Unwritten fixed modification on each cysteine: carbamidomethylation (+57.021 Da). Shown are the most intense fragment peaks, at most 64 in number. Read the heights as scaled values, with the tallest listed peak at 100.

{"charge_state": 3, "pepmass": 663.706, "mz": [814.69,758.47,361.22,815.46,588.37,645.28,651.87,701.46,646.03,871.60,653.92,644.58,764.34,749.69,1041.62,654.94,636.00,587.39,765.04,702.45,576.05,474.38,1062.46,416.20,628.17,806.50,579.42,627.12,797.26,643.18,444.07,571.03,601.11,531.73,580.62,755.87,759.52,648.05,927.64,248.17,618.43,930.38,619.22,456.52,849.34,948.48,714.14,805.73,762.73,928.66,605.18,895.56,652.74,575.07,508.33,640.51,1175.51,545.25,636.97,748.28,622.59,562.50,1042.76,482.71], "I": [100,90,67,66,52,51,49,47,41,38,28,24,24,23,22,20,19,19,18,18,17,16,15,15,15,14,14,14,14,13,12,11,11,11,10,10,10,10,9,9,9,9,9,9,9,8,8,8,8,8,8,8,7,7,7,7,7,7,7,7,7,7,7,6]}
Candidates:
- EANFTNATVNLLNLLITK: 99%
Formula: C89H149N23O28
Share of listed intensity explained: 56%
Bond coverage: 12 of 17
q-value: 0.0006
Protein's organism: Ceratopteris richardii
Observed mass: 1988.096 Da
Assigned peaks: 248.17: y2 | 361.22: y3 | 474.38: y4 | 587.39: y5 | 701.46: y6 | 927.64: y8 | 1041.62: y9 | 571.03: y10²⁺ | 714.14: y13²⁺ | 764.34: y14²⁺ | 748.28: b7 | 849.34: b8 | 948.48: b9 | 1062.46: b10 | 531.73: b10²⁺ | 1175.51: b11 | 588.37: b11²⁺ | 645.28: b12²⁺ | 758.47: b14²⁺ | 871.60: b16²⁺ | 648.05: y12-H2O²⁺ | 545.25: b5-H2O | 579.42: b11-H2O²⁺ | 636.00: b12-H2O²⁺ | 814.69: y7 or b15²⁺ | 930.38: b9-H2O or y17²⁺ | 702.45: y6 M+1 | 1042.76: y9 M+1

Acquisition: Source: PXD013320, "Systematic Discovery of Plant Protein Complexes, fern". Organism of origin: Ceratopteris richardii. Frozen fronds powdered, extracted in Tris/NaCl/NP40 buffer, fractionated by SEC (BioSep SEC-s4000), SP3 bead digestion with trypsin, C18 desalting, Orbitrap Fusion data-dependent CID, 75 min gradient. Cleavage enzyme: trypsin. The spectra were recorded on Orbitrap Fusion. The fragment scans are low resolution (about ±0.5 m/z).